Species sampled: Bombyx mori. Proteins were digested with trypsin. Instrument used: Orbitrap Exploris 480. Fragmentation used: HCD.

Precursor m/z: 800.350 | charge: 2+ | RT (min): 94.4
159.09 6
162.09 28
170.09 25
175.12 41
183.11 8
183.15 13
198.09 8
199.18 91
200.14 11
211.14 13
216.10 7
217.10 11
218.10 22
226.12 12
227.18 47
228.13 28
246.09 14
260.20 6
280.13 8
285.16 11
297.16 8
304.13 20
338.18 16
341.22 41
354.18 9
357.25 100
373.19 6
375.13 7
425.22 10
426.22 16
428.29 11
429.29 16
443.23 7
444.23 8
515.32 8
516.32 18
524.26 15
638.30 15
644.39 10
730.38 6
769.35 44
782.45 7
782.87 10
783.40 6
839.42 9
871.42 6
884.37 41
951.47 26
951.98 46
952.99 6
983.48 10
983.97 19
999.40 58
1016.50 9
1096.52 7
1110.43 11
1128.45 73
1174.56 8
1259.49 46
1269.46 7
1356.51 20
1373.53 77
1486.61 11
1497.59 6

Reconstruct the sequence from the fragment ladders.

The precursor has m/z 800.350 and charge 2+, which gives a neutral mass of 1598.685 Da.

y series, reading in from the C-terminus, initial value water plus a proton (19.018):
y1 175.12: +156.10 = R
y2 338.18: +163.06 = Y
y3 524.26: +186.08 = W
y4 638.30: +114.04 = N
y5 769.35: +131.05 = M
y6 884.37: +115.02 = D
y7 999.40: +115.03 = D
y8 1128.45: +129.05 = E
y9 1259.49: +131.04 = M
y10 1373.53: +114.04 = N
y11 1486.61: +113.08 = L/I
Spacing between the final y ion and MH+: 113.08 = L/I

b series from the N-terminal end, starting value H+ (1.007):
b2 227.18: +226.17 = a mass that would fit L/I + L/I
b3 341.22: +114.04 = N

Peptide match ILNMEDDMNWYR; calc. mass 1598.686 Da. Caveat: nothing in these steps tells L from I.

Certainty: very strong
Peak labels: 159.09: immonium W | 175.12: y1 | 199.18: a2 | 200.14: internal LN-CO | 218.10: internal NM-CO | 227.18: b2 | 228.13: internal LN | 246.09: internal NM | 338.18: y2 | 341.22: b3 | 375.13: internal NME | 524.26: y3 | 638.30: y4 | 769.35: y5 | 884.37: y6 | 999.40: y7 | 1110.43: y8-H2O | 1128.45: y8 | 1259.49: y9 | 1356.51: y10-NH3 | 1373.53: y10 | 1486.61: y11